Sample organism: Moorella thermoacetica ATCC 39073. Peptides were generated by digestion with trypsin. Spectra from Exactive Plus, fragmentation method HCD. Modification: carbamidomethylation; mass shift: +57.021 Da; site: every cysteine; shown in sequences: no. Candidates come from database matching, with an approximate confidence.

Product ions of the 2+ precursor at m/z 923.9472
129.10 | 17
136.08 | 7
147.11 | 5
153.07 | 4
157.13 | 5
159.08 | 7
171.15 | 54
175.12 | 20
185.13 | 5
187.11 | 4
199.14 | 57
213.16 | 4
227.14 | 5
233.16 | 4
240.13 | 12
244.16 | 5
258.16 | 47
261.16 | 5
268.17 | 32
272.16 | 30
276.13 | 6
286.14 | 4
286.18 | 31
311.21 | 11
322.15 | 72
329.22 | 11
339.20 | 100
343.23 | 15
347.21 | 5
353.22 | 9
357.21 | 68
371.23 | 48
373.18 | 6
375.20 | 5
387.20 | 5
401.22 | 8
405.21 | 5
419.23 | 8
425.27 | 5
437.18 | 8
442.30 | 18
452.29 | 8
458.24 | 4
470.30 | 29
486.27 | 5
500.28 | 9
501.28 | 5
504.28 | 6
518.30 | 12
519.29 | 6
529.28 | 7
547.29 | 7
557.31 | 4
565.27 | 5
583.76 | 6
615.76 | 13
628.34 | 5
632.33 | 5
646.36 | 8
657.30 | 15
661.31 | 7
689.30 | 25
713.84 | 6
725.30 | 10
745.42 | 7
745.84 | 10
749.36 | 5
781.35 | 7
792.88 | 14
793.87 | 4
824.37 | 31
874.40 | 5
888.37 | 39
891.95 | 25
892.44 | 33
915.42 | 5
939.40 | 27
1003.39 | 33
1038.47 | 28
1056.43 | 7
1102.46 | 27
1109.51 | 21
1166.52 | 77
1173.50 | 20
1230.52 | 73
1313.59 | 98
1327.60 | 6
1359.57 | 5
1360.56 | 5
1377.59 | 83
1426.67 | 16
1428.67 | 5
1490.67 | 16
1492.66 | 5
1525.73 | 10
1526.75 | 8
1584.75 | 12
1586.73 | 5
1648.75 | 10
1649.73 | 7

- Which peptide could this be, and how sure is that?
  #1 VVSAIFGAVDYCKDM[Oxidation]R - 99%

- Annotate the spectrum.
  136.08,imm Y
157.13,internal AI-CO
159.08,internal SA
171.15,a2
175.12,y1
185.13,internal AI
187.11,internal VS
199.14,b2
233.16,internal IF-CO
258.16,y2-CH4SO
261.16,internal IF
268.17,b3-H2O
272.16,internal SAI
276.13,internal FGA
286.14,internal AVD
286.18,b3
322.15,y2
329.22,a4
339.20,b4-H2O
357.21,b4
371.23,internal VSAI
373.18,y3-CH4SO
375.20,internal FGAV
419.23,internal SAIF
437.18,y3
442.30,a5
452.29,b5-H2O
470.30,b5
501.28,y4-CH4SO
565.27,y4
583.76,y10-CH4SO²⁺
615.76,y10²⁺
657.30,y11-CH4SO²⁺
661.31,y5-CH4SO
689.30,y11²⁺
725.30,y5
745.42,b8
745.84,y12²⁺
824.37,y6-CH4SO
874.40,y15²⁺
888.37,y6
891.95,precursor-CH4SO²⁺
892.44,precursor-CH4SO²⁺ 13C
915.42,precursor-NH3²⁺
939.40,y7-CH4SO
1003.39,y7
1038.47,y8-CH4SO
1102.46,y8
1109.51,y9-CH4SO
1166.52,y10-CH4SO
1173.50,y9
1230.52,y10
1313.59,y11-CH4SO
1359.57,y11-H2O
1360.56,y11-NH3
1377.59,y11
1426.67,y12-CH4SO
1490.67,y12
1525.73,b14
1584.75,y14-CH4SO
1648.75,y14